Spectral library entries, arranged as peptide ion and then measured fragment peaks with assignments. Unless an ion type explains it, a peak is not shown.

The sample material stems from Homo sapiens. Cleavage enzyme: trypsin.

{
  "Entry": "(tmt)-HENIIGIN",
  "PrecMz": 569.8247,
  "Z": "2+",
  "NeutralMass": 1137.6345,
  "mz": [110.071,133.061,230.170,246.144,367.229,496.273,582.320,610.314,695.403,723.399,893.503],
  "I": [14,69,32,4,22,27,3,100,32,45,27],
  "ion": ["imm H","y1","tag ion","y2","b1","b2","a3","b3","a4","b4","b6"]
}
Certainty: 99%

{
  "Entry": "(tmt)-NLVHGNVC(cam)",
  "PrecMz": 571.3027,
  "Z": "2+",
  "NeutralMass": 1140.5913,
  "mz": [110.072,133.043,167.092,172.071,179.049,195.087,230.171,278.117,309.131,344.214,347.216,375.727,429.303,457.298,528.373,556.365,693.426,750.449,864.490],
  "I": [100,5,3,12,23,11,26,4,11,19,9,8,15,61,11,89,5,3,4],
  "ion": ["imm H","imm C(cam)","int(HG-CO)","int(GN)","y1","int(HG)","tag ion","y2","int(HGN)","b1","b4++","b5++","a2","b2","a3","b3","b4","b5","b6"]
}
Certainty: 99%

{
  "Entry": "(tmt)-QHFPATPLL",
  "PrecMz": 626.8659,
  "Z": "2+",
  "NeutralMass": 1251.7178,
  "mz": [183.149,211.145,230.170,342.238,358.228,495.288,642.354],
  "I": [89,17,34,16,27,79,100],
  "ion": ["int(PL-CO)","int(PL)","tag ion","y3","b1","b2","b3"]
}
Certainty: 95%

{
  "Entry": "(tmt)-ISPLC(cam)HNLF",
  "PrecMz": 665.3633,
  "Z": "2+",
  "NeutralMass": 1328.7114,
  "mz": [110.072,133.043,200.139,228.134,230.170,252.110,270.102,298.097,315.260,343.255,371.174,402.293,412.139,412.276,430.287,469.257,509.326,513.245,527.339,612.428,622.279,640.424,772.459,800.453,1051.556],
  "I": [100,17,9,2,12,13,3,5,7,13,1,1,4,4,20,2,1,3,3,14,2,40,22,49,4],
  "ion": ["imm H","imm C(cam)","int(NL-CO)","int(NL)","tag ion","int(HN)","int(C(cam)H-CO)","int(C(cam)H)","a1","b1","int(PLC(cam))","a2","int(C(cam)HN)","b2-H2O","b2","b6++","b3-H2O","y4-NH3","b3","a4","int(PLC(cam)HN)","b4","a5","b5","b7"]
}
Certainty: 99%

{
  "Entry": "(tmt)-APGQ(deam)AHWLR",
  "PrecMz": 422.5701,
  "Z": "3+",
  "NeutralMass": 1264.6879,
  "mz": [110.072,112.087,155.081,157.108,159.092,175.119,181.109,209.103,230.170,271.177,273.213,284.126,288.204,301.208,324.146,395.184,427.288,455.281,457.253,474.283,556.330,584.323,611.344,627.366,655.361,682.381,868.444],
  "I": [100,3,3,2,8,38,2,7,27,4,10,3,10,33,3,2,2,16,2,39,11,34,8,3,11,3,8],
  "ion": ["imm H","imm R-NH3","int(PG)","y1-H2O","imm W","y1","int(AH-CO)","int(AH)","tag ion","y2-NH3","a1","int(PGQ(deam))","y2","b1","int(HW)","int(AHW)","a3","b3","y3-NH3","y3","a4","b4","y4","a5","b5","y5","y7"]
}
Certainty: 99%